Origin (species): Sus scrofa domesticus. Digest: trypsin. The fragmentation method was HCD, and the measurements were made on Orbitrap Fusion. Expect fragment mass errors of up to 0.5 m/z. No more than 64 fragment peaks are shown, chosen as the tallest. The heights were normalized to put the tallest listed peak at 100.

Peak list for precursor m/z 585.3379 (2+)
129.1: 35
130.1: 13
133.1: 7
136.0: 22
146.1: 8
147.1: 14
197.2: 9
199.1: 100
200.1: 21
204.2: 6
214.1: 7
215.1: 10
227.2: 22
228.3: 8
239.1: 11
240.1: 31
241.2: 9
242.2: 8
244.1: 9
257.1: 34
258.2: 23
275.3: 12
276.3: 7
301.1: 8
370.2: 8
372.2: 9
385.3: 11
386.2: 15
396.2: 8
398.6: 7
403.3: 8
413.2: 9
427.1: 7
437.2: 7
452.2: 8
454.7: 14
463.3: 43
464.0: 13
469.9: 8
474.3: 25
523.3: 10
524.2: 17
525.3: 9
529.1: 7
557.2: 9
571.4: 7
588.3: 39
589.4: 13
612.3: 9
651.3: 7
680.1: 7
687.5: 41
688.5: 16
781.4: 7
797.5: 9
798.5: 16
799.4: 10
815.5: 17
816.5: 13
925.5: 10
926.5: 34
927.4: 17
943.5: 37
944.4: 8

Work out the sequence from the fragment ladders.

In neutral form, the 2+ precursor at m/z 585.3379 has a mass of 1168.661 Da.

Reading from the C-terminal end, the y series starts at water plus a proton (19.018):
y1 147.1: +128.1 = K/Q
y2 275.3: +128.2 = K/Q
y3 403.3: +128.0 = K/Q
y4 474.3: +71.0 = A
y5 588.3: +114.0 = N
y6 687.5: +99.2 = V
y7 815.5: +128.0 = K/Q
y8 943.5: +128.0 = K/Q
Beyond the last y ion, up to the whole peptide (MH+): 226.2 = a gap that could be E + P, or L/I + L/I

What the steps support is <gap 226.2>(K/Q)(K/Q)VNA(K/Q)(K/Q)(K/Q); they leave the rest open.

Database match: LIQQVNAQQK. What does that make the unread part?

Gap 226.2 -> LI (226.168)
The peptide's calculated mass is 1168.656 Da.

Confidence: 99%
Ion assignments:
147.1 y1
275.3 y2
403.3 y3
474.3 y4
588.3 y5
687.5 y6
815.5 y7
943.5 y8
227.2 b2
129.1 y1-H2O
257.1 y2-H2O
385.3 y3-H2O
386.2 y3-NH3
571.4 y5-NH3
797.5 y7-H2O
926.5 y8-NH3
199.1 a2
589.4 y5 M+1
688.5 y6 M+1
927.4 y8-NH3 M+1
944.4 y8 M+1